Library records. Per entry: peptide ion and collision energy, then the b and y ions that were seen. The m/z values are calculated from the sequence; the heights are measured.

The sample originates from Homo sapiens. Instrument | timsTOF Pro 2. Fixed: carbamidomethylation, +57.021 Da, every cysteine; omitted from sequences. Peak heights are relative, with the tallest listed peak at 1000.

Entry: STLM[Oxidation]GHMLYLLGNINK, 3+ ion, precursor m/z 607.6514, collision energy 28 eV
525.74 / 70 "b_9++"
545.30 / 620 "y_5"
658.39 / 1000 "y_6"
760.39 / 760 "y_13++"
771.47 / 791 "y_7"
774.33 / 403 "b_7"
816.93 / 582 "y_14++"
867.46 / 899 "y_15++"
887.41 / 744 "b_8"
934.54 / 426 "y_8"
1050.47 / 837 "b_9"
1163.56 / 465 "b_10"
1178.66 / 604 "y_10"
1315.72 / 186 "y_11"
1333.66 / 70 "b_12"

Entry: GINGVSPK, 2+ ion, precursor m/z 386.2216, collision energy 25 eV
244.17 / 384 "y_2"
331.20 / 522 "y_3"
342.18 / 540 "b_4"
430.27 / 40 "y_4"
487.29 / 812 "y_5"
601.33 / 1000 "y_6"

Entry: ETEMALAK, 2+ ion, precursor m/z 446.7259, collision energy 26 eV
331.23 / 689 "y_3"
402.27 / 905 "y_4"
533.31 / 406 "y_5"
662.35 / 1000 "y_6"
763.40 / 480 "y_7"

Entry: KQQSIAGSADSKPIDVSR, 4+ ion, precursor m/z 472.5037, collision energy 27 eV
361.22 / 233 "y_3"
472.25 / 267 "b_4"
476.25 / 209 "y_4"
544.29 / 322 "y_10++"
585.34 / 337 "b_5"
587.81 / 481 "y_11++"
589.33 / 298 "y_5"
616.32 / 477 "y_12++"
651.84 / 306 "y_13++"
686.38 / 1000 "y_6"
713.39 / 205 "b_7"
814.48 / 209 "y_7"
901.51 / 539 "y_8"
1016.54 / 202 "y_9"

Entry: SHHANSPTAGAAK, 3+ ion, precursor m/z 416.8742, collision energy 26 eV
274.12 / 1000 "b_5++"
289.19 / 652 "y_3"
346.21 / 758 "y_4"
362.16 / 658 "b_3"
433.19 / 447 "b_4"
518.29 / 727 "y_6"
615.35 / 466 "y_7"
634.27 / 553 "b_6"

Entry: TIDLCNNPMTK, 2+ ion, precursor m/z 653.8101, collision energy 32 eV
330.17 / 1000 "b_3"
603.28 / 616 "b_5"
704.34 / 457 "y_6"
831.37 / 299 "b_7"
864.37 / 299 "y_7"
977.45 / 427 "y_8"
1092.48 / 652 "y_9"

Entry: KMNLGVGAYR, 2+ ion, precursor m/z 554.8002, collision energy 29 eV
338.18 / 609 "y_2"
466.24 / 586 "y_4"
487.27 / 479 "b_4"
622.33 / 1000 "y_6"
700.38 / 574 "b_7"
735.41 / 899 "y_7"
771.42 / 302 "b_8"
849.46 / 941 "y_8"
934.48 / 373 "b_9"
980.50 / 148 "y_9"

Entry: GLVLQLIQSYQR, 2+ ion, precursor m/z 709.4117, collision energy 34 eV
270.18 / 931 "b_3"
383.27 / 687 "b_4"
466.24 / 739 "y_3"
511.32 / 513 "b_5"
553.27 / 739 "y_4"
624.41 / 626 "b_6"
681.33 / 756 "y_5"
737.49 / 322 "b_7"
794.42 / 617 "y_6"
907.50 / 1000 "y_7"
1035.56 / 443 "y_8"
1148.64 / 792 "y_9"
1247.71 / 765 "y_10"

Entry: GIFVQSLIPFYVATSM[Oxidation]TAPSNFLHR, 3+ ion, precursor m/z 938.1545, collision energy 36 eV
318.18 / 524 "b_3"
417.25 / 1000 "b_4"
545.31 / 555 "b_5"
632.34 / 438 "b_6"
724.85 / 945 "y_13++"
745.42 / 602 "b_7"
855.92 / 359 "y_15++"
858.51 / 727 "b_8"
870.46 / 445 "y_7"
941.50 / 187 "y_8"
977.98 / 860 "y_17++"
1034.52 / 203 "y_18++"
1091.06 / 602 "y_19++"
1134.58 / 672 "y_20++"
1189.58 / 844 "y_10"
1198.61 / 172 "y_21++"
1248.14 / 547 "y_22++"

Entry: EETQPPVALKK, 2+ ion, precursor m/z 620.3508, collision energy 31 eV
259.09 / 985 "b_2"
360.14 / 956 "b_3"
388.29 / 861 "y_3"
459.33 / 752 "y_4"
488.20 / 883 "b_4"
655.45 / 606 "y_6"
752.50 / 1000 "y_7"
852.41 / 613 "b_8"
880.56 / 635 "y_8"
965.49 / 445 "b_9"
981.61 / 372 "y_9"